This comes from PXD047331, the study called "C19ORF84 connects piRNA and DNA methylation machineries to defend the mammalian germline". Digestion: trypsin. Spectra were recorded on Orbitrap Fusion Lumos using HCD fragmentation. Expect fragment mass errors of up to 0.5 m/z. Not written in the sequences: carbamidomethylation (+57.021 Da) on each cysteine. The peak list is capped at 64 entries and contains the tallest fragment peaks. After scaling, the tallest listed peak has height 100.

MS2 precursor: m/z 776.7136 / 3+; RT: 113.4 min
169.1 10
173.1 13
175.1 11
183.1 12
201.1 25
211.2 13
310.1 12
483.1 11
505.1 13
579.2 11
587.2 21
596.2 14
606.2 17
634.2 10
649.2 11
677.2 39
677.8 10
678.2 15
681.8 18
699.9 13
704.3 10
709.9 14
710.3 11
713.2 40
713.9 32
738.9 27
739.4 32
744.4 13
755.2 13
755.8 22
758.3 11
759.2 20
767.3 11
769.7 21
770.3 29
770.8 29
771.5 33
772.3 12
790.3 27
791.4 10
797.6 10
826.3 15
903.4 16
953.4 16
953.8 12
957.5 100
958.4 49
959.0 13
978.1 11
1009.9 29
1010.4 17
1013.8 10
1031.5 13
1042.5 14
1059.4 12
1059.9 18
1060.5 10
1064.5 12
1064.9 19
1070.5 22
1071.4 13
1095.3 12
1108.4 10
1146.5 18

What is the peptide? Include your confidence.
LPVLCM[+15.9949]DISHDGALIATGSADR
Assignment confidence: 0.99
Competing matches: none

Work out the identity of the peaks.
175.1 = y1; 183.1 = a2; 211.2 = b2; 310.1 = b3; 505.1 = y5; 606.2 = y6; 649.2 = b11++; 677.2 = y7; 677.8 = b12++; 704.3 = b13-H2O++; 713.2 = b13++; 739.4 = y21+++; 769.7 = b14++; 770.8 = precursor-H2O+++; 790.3 = y8; 791.4 = y8 iso1; 826.3 = b15++; 903.4 = y9; 953.4 = y18++; 957.5 = y10-NH3; 1009.9 = y19++; 1031.5 = y11; 1059.9 = y20++; 1108.4 = y21++; 1146.5 = y12

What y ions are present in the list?
y1, y5, y6, y7, y8, y9, y11, y12, y18, y19, y20 and y21.

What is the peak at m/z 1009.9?
The ion observed at m/z 1009.9 is y19++. It represents the last 19 residues (LCMDISHDGALIATGSADR), charge 2+.

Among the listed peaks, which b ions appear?
b2, b3, b11, b12, b13, b14 and b15.

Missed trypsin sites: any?
There are none.